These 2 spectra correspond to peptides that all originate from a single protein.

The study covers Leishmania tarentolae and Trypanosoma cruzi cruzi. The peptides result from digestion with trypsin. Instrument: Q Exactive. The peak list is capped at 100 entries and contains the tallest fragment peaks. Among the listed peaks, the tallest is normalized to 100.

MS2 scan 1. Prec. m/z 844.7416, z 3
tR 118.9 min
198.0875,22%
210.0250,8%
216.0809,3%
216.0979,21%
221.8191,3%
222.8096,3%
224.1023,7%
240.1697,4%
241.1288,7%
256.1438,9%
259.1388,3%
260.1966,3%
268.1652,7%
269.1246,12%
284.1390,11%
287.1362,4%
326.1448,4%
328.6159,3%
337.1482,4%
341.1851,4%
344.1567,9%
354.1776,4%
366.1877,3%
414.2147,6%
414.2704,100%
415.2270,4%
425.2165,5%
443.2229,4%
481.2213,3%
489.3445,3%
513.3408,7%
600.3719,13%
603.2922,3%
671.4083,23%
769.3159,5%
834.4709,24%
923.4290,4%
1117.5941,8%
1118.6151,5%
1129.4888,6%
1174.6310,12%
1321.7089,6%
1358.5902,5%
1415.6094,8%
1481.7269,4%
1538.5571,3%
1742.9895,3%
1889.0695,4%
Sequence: GASAGVGAQHSQC[Carbamidomethyl]FGPWYASVPGLK
Est. probability: 99%
Labelled peaks:
| m/z | ion |
|---|---|
| 198.0875 | b3-H2O |
| 216.0979 | b3 |
| 256.1438 | internal PW-CO |
| 259.1388 | a4 |
| 260.1966 | y2 |
| 268.1652 | internal PGL |
| 269.1246 | b4-H2O |
| 284.1390 | internal PW |
| 287.1362 | b4 |
| 326.1448 | b5-H2O |
| 344.1567 | b5 |
| 414.2704 | y4 |
| 415.2270 | a6 |
| 425.2165 | b6-H2O |
| 443.2229 | b6 |
| 513.3408 | y5 |
| 600.3719 | y6 |
| 671.4083 | y7 |
| 834.4709 | y8 |
| 923.4290 | b11 |
| 1117.5941 | y10 |
| 1174.6310 | y11 |
| 1358.5902 | b14 |
| 1415.6094 | b15 |
| 1481.7269 | y13 |

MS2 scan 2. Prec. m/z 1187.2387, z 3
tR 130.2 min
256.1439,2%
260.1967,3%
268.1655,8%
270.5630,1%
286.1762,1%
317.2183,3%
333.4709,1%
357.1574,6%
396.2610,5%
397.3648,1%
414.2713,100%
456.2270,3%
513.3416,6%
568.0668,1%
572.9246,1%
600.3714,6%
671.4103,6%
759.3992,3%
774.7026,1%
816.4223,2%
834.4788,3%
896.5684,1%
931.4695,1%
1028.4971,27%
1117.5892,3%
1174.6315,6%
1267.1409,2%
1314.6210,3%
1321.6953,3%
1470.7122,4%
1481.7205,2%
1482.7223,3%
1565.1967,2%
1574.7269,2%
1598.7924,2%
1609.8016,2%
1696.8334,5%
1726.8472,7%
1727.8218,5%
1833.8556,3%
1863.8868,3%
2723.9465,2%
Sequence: C[Carbamidomethyl]PVVFRGPN[Deamidated]GASAGVGAQHSQC[Carbamidomethyl]FGPWYASVPGLK
Est. probability: 98%
Labelled peaks:
| m/z | ion |
|---|---|
| 260.1967 | y2 |
| 268.1655 | internal PGL |
| 317.2183 | y3 |
| 357.1574 | b3 |
| 396.2610 | y4-H2O |
| 414.2713 | y4 |
| 456.2270 | b4 |
| 513.3416 | y5 |
| 600.3714 | y6 |
| 671.4103 | y7 |
| 759.3992 | b6 |
| 816.4223 | b7 |
| 834.4788 | y8 |
| 1028.4971 | b9 |
| 1117.5892 | y10 |
| 1174.6315 | y11 |
| 1314.6210 | b13 |
| 1321.6953 | y12 |
| 1470.7122 | b15 |
| 1481.7205 | y13 |
| 1482.7223 | y13 M+1 |
| 1565.1967 | b30-NH3 2+ |
| 1598.7924 | b17 |
| 1609.8016 | y14 |
| 1696.8334 | y15 |
| 1726.8472 | b18 |
| 1833.8556 | y16 |
| 1863.8868 | b19 |

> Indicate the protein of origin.
Pyruvate dehydrogenase E1 component subunit beta (LtaPh_2518000, A0A640KP99, Leishmania tarentolae).

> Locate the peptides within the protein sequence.
CPVVFRGPNGASAGVGAQHSQCFGPWYASVPGLK (132-165), GASAGVGAQHSQCFGPWYASVPGLK (141-165).

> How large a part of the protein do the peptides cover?
Sequence coverage: 34/350 residues, 10%.